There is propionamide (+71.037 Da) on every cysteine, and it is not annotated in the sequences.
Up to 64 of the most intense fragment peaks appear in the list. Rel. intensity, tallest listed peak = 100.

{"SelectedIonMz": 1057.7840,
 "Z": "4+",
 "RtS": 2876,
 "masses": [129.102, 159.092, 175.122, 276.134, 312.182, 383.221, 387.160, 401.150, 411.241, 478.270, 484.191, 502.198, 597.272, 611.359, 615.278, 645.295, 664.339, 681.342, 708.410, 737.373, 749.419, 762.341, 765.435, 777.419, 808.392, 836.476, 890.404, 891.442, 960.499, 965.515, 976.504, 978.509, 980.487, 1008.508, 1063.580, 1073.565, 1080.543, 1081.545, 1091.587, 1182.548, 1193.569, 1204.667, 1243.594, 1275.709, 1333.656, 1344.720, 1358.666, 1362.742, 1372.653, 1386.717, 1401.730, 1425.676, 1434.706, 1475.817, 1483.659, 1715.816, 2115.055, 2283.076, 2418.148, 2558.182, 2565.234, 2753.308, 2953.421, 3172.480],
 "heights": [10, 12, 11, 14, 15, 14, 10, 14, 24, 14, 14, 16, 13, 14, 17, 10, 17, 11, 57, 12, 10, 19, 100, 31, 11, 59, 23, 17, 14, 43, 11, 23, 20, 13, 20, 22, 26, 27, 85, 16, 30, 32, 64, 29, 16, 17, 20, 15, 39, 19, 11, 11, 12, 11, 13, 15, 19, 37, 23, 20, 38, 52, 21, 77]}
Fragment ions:
175.122,y1
312.182,y2
411.241,y3
611.359,y5
708.410,y6
765.435,y7
383.221,y7^2
836.476,y8
965.515,y9
1080.543,y10
1243.594,y11
1372.653,y12
1715.816,y15
2418.148,y20
2565.234,y21
1333.656,y22^2
2753.308,y23
2953.421,y25
478.270,b4
664.339,b5
777.419,b6
978.509,b9
1091.587,b10
1204.667,b11
1275.709,b12
1362.742,b13
1475.817,b14
1483.659,y13-NH3
960.499,b9-H2O
1073.565,b10-H2O
1344.720,b13-H2O
276.134,int. FQ
159.092,imm W
1081.545,y10 iso1
Call: KYSVWIGGSILASLSTFQQM[Oxidation]WISKQEYDEAGPSIVHR
How sure: 99%
Monoisotopic mass: 4227.1099 Da | Bond coverage: 24 of 36 | Precursor neutral mass: 4227.107 Da | Order taken from the database: K1-V4, G7-S9, Q18-I22, S23-Q25, S33-I34

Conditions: Species: Dicentrarchus labrax. Cleavage enzyme: trypsin. Measured on TripleTOF 5600.